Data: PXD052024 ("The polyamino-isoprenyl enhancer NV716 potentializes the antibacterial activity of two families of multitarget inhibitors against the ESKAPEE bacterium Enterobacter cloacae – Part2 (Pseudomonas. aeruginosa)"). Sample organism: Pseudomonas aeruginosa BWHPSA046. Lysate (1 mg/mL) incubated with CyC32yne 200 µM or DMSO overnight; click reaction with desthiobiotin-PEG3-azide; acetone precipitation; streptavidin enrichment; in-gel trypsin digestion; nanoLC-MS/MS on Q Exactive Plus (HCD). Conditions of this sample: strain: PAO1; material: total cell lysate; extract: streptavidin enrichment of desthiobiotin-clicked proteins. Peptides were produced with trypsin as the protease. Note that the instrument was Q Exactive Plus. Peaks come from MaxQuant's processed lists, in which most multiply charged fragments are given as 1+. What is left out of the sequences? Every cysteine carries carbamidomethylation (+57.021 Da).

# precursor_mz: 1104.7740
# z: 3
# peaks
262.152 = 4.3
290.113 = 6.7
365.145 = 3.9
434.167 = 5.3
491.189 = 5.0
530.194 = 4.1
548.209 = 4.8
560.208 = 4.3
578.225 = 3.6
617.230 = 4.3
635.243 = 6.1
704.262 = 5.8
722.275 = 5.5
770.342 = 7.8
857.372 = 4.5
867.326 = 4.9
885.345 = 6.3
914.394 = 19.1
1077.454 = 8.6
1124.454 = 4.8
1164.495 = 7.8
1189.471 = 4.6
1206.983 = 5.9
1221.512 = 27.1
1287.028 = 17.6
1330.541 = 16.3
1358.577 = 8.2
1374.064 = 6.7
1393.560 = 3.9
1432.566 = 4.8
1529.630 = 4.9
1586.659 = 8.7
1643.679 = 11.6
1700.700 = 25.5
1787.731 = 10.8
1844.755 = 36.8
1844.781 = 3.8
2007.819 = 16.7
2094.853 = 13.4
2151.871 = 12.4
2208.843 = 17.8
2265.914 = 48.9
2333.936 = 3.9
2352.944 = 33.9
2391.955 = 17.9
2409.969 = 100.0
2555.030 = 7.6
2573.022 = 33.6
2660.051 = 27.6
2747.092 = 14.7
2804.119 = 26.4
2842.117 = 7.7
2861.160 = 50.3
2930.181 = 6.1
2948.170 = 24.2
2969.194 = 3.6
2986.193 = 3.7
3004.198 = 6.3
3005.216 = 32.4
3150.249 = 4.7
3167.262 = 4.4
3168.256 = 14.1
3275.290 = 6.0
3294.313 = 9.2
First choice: GSYGSGGSSYGSGGGSYGSGGGGGGHGSYGSGSSSGGYR
How sure: firm, 99%
Alternative assignments: -
PTMs: none | Elemental formula: C133H186N44O57 | Mass error: -0.2 ppm | Bonds covered: 27 of 38 | From protein: Keratin, type II cytoskeletal 1 (KRT1, P04264) | Organism: Homo sapiens | Precursor neutral mass: 3311.300 Da | Order not fixed by the main ion series: G1-S2, G32-R39
Peak identities: 290.113 [b3-H2O], 365.145 [b4], 434.167 [b5-H2O], 491.189 [b6-H2O], 548.209 [b7-H2O], 635.243 [b8-H2O], 722.275 [b9-H2O], 770.342 [y8], 857.372 [y9], 885.345 [b10-H2O], 914.394 [y10], 1077.454 [y11], 1124.454 [y27-H2O++], 1164.495 [y12], 1221.512 [y13], 1287.028 [y30++], 1330.541 [y31++], 1358.577 [y14], 1393.560 [y33-H2O++], 1529.630 [y17], 1586.659 [y18], 1643.679 [y19], 1700.700 [y20], 1787.731 [y21], 1844.755 [y22], 2007.819 [y23], 2094.853 [y24], 2151.871 [y25], 2265.914 [y27], 2352.944 [y28], 2391.955 [y29-H2O], 2409.969 [y29], 2555.030 [y30-H2O], 2573.022 [y30], 2660.051 [y31], 2747.092 [y32], 2804.119 [y33], 2861.160 [y34], 2930.181 [y35-H2O], 2948.170 [y35], 3005.216 [y36], 3150.249 [y37-H2O], 3168.256 [y37]